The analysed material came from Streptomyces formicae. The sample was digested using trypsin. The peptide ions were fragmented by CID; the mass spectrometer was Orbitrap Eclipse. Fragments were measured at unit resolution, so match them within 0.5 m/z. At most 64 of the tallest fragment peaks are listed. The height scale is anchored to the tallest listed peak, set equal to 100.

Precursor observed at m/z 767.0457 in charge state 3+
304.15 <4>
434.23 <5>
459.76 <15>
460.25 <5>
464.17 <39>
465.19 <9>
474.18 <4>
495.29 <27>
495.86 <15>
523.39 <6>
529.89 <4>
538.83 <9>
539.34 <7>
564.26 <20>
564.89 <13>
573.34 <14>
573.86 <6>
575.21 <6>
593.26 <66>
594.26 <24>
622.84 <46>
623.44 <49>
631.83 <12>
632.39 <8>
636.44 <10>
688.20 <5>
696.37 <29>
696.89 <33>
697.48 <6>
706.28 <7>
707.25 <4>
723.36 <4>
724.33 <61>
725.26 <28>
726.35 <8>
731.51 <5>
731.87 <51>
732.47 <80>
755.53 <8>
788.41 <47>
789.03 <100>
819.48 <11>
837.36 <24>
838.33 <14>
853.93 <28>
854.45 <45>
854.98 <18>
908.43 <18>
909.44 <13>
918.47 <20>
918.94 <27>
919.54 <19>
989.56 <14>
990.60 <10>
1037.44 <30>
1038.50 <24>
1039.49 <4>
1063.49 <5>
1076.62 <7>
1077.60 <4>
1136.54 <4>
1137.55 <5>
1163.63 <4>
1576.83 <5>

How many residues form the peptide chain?
Number of residues: 18.

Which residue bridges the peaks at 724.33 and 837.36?
Difference 113.03, in line with leucine or isoleucine (L/I) (residue mass 113.08).

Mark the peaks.
- y2, 304.15
- y3, 464.17
- y4, 593.26
- y5, 724.33
- y6, 837.36
- y7, 908.43
- y8, 1037.44
- y9, 1136.54
- b1, 434.23
- b5, 819.48
- b6 2+, 459.76
- b7, 989.56
- b7 2+, 495.29
- b8, 1076.62
- b8 2+, 538.83
- b9, 1163.63
- b10 2+, 631.83
- b11 2+, 696.37
- b12 2+, 731.87
- b13 2+, 788.41
- b14 2+, 854.45
- b15 2+, 918.94
- b17 2+, 1063.49
- y4-H2O, 575.21
- y5-H2O, 706.28
- b9-H2O 2+, 573.34
- b10-H2O 2+, 622.84
- y3 M+1, 465.19
- y4 M+1, 594.26
- y5 M+1, 725.26
- y6 M+1, 838.33
- y7 M+1, 909.44
- b7 M+1, 990.60
- y8 M+1, 1038.50
- b8 M+1, 1077.60

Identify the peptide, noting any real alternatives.
* (tmtpro)-ELGSQVASSVEALMEC(cam)ER, high, 99%

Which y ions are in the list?
y2, y3, y4, y5, y6, y7, y8 and y9.

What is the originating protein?
ThiJ/PfpI family protein (KY5_7926c, A0A291QN69), residues 208 to 225.

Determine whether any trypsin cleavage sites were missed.
No.

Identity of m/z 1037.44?
The ion at m/z 1037.44 is y8, corresponding to the last 8 residues (EALMECER), charge 1+.